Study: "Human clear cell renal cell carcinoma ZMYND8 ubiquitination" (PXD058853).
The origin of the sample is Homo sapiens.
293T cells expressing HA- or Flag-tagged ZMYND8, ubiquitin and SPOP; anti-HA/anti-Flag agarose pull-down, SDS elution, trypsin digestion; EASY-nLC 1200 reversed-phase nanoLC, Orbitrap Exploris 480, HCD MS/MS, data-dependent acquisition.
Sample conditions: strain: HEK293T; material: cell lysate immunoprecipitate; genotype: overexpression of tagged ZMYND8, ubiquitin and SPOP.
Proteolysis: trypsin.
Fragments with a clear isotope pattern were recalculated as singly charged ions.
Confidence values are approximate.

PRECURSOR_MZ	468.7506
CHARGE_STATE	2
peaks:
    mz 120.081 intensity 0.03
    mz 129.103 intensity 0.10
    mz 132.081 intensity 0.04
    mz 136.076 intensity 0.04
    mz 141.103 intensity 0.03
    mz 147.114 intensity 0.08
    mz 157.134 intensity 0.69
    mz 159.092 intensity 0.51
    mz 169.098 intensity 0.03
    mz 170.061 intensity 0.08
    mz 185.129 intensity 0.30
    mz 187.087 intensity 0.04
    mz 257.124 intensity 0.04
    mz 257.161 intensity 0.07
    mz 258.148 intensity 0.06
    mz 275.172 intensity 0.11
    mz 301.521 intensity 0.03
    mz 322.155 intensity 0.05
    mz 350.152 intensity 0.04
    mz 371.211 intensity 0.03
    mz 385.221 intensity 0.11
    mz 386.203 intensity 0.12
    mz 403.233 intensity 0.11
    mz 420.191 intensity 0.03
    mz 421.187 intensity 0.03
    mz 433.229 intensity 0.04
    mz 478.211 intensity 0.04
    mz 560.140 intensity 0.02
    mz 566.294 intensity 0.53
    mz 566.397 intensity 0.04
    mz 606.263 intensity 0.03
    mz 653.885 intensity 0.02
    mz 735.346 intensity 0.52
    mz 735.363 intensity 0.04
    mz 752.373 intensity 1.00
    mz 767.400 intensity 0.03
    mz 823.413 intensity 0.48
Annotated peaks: y5 = 752.373, a2 = 157.134, y4 = 566.294, y5-NH3 = 735.346, imm. W = 159.092, y6 = 823.413, b2 = 185.129, y3-NH3 = 386.203, y2 = 275.172, y3-H2O = 385.221, y3 = 403.233, y1-H2O = 129.103, y1 = 147.114, y2-H2O = 257.161, y2-NH3 = 258.148, WY-CO internal = 322.155, imm. Y = 136.076, WY internal = 350.152, QQ internal = 257.124, WYQ internal = 478.211, AWY internal = 421.187, YQQ internal = 420.191, b3 = 371.211
Candidates, best first:
1. LAWYQQK [99%]
PTMs: none | Intensity explained: 91% | Precursor neutral mass: 935.487 Da | Termini: one end was not made by the enzyme | Order taken from the database: none